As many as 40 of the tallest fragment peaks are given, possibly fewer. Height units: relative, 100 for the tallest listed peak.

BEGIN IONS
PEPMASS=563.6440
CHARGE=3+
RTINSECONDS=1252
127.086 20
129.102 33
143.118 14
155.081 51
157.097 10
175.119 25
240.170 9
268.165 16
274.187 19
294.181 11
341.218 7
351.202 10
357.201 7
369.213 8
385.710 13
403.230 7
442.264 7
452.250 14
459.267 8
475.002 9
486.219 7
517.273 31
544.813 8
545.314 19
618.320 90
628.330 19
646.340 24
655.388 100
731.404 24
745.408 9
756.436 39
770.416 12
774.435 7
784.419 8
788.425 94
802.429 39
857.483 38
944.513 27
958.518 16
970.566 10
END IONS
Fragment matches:
y1 +R: 175.119
y2 +V: 274.187
y3 +E: 403.230
y4 +N: 517.273
y5 +T: 618.320
y6 +L: 731.404
y7 +G: 788.425
y9 +GV: 944.513
b6: 646.340
b7 +V: 745.408
b8 +G: 802.429
b10 +VG: 958.518
y6-H2O++: 357.201
y7-H2O: 770.416
y7-H2O++: 385.710
b6-H2O: 628.330
b8-H2O: 784.419
a8: 774.435
internal-VG-CO: 129.102
internal-VG: 157.097
Sequences that fit:
1. KITSDTVGVGLTNEVR (confident)
Precursor error: -0.2 ppm
Share of listed intensity explained: 56%
Cleavages seen: 10 of 15
Residues whose order the peaks leave open: K1-T6
Probable co-eluting peptide: GPLTTPVGGGIR, charge 2, m/z 562.82; its peaks: b2 155.081, b3 268.165, b4 369.213, y5 459.267, y7 655.388, y8 756.436, y9 857.483, y10 970.566

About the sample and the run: Sample conditions: material: biological traces on historical clothing; extract: SDS-PAGE single band, trypsin digest. The protease used was trypsin. MS/MS acquired on Orbitrap Astral.